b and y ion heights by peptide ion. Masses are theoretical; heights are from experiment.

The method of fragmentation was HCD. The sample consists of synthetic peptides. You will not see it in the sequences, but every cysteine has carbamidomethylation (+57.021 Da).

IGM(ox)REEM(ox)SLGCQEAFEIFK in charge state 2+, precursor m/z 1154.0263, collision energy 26
147.113	10	y1
294.181	35	y2
407.265	25	y3
536.308	29	y4
754.413	22	y6
812.842	28	b14^2
886.376	21	b15^2
950.897	100	b16^2
966.402	10	b8
1007.439	56	b17^2
1079.486	34	b9
1080.974	18	b18^2
1171.545	10	y9
1553.639	14	b13
1575.718	14	y13
1624.676	21	b14
1771.745	19	b15

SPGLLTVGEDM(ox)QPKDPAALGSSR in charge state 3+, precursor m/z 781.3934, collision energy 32
175.119	18	y1
185.092	22	b2
242.114	47	b3
349.183	3	y3
355.198	51	b4
406.204	18	y4
468.282	19	b5
519.289	9	y5
549.799	12	y11^2
569.329	7	b6
590.326	8	y6
661.363	4	y7
668.398	4	b7
687.346	13	y13^2
744.859	5	y14^2
758.416	100	y8
809.380	6	y15^2
837.891	37	y16^2
873.442	17	y9
887.425	18	y17^2
937.949	30	y18^2
994.491	20	y19^2
1001.537	6	y10
1079.544	7	y21^2
1098.590	43	y11

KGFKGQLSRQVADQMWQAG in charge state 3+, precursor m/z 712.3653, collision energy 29
147.076	11	y2
275.135	7	y3
333.192	2	b3
461.214	2	y4
461.287	2	b4
650.878	8	b12^2
708.391	20	b13^2
772.421	55	b14^2
837.941	100	b15^2
930.981	41	b16^2
995.010	14	b17^2
1030.528	3	b18^2

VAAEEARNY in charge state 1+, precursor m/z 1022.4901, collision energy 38
171.113	56	b2
182.081	4	y1
242.150	54	b3
296.124	21	y2
371.193	40	b4
452.225	18	y3
500.235	29	b5
523.262	100	y4
571.272	8	b6
652.305	43	y5
727.373	57	b7
781.348	7	y6
841.416	25	b8
852.385	12	y7
923.422	5	y8

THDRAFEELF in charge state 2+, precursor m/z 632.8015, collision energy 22
166.086	36	y1
239.114	8	b2
279.170	16	y2
408.213	3	y3
429.199	4	b7^2
493.720	70	b8^2
550.262	100	b9^2
581.279	4	b5
582.278	4	y9^2
728.347	6	b6
857.390	8	b7
986.433	40	b8
1026.489	10	y8
1099.517	18	b9